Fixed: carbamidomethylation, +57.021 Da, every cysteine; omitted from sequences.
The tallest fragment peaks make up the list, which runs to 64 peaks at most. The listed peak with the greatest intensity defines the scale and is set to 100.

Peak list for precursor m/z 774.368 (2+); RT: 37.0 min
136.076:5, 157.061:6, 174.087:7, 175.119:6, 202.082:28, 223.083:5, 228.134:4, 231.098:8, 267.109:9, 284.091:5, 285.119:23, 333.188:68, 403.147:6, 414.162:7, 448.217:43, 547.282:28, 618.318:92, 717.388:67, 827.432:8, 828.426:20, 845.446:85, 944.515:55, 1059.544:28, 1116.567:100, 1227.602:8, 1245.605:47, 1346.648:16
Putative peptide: NSTEGDVQVAVDGTR, probability 0.99
Molecular formula: C61H102N20O27
Intensity explained: 96%
Bond coverage: 12 of 14
Measured neutral mass: 1546.721 Da
Residues whose order the peaks leave open: N1-S2, G13-T14
Annotation: 174.087 [a2] | 175.119 [y1] | 202.082 [b2] | 228.134 [internal VQ] | 231.098 [internal TE] | 285.119 [b3-H2O] | 333.188 [y3] | 403.147 [internal TEGD] | 414.162 [b4-H2O] | 448.217 [y4] | 547.282 [y5] | 618.318 [y6] | 717.388 [y7] | 827.432 [y8-H2O] | 828.426 [y8-NH3] | 845.446 [y8] | 944.515 [y9] | 1059.544 [y10] | 1116.567 [y11] | 1227.602 [y12-H2O] | 1245.605 [y12] | 1346.648 [y13]

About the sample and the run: Cleaved with trypsin. Instrument: Q Exactive, HCD.